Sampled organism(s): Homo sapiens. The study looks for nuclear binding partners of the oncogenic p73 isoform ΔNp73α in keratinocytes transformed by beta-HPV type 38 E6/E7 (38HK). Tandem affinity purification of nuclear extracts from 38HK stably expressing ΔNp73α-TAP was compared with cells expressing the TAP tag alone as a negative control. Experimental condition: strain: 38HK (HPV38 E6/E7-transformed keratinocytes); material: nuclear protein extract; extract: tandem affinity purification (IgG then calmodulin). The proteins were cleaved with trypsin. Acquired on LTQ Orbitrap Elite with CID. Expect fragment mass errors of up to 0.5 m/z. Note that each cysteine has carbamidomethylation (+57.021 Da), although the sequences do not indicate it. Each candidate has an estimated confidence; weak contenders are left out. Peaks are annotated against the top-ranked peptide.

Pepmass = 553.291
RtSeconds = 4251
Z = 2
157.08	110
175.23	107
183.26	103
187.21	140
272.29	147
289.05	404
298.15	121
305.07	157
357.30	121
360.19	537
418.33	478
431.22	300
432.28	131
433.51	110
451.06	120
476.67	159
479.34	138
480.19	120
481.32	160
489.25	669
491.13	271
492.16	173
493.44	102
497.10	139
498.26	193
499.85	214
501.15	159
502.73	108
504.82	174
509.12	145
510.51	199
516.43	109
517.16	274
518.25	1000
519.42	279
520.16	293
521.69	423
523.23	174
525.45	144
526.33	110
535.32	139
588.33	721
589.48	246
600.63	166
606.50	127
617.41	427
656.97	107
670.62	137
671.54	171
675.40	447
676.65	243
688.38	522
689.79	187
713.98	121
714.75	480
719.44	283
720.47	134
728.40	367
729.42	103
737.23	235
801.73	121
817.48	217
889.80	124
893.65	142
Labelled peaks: y1 +R (175.23); y2 +N (289.05); y3 +A (360.19); y4 +A (431.22); y5 +S (518.25); y6 +V (617.41); y7 +A (688.38); b2 +(+43.01)-NF (305.07); b3 +I (418.33); b4 +A (489.25); b5 +V (588.33); b6 +S (675.40); b8 +AA (817.48); y1-H2O (157.08); b7-H2O (728.40); y5 isotope (519.42); b5 isotope (589.48); b7-H2O isotope (729.42)
Best match: (+43.01)-NFIAVSAANR
Conf.: good
Modified residues: carbamylation on the N-terminus
Molecular formula: C47H76N16O15
Theoretical neutral mass: 1104.5676 Da
Intensity explained: 47%
Cleavages seen: 8 of 9
Protein: Myosin light chain kinase 2, skeletal/cardiac muscle (MYLK2, Q9H1R3)
Residues: 572-581
Organism: Homo sapiens
Observed mass: 1104.567 Da
Residues whose order the peaks leave open: N1-F2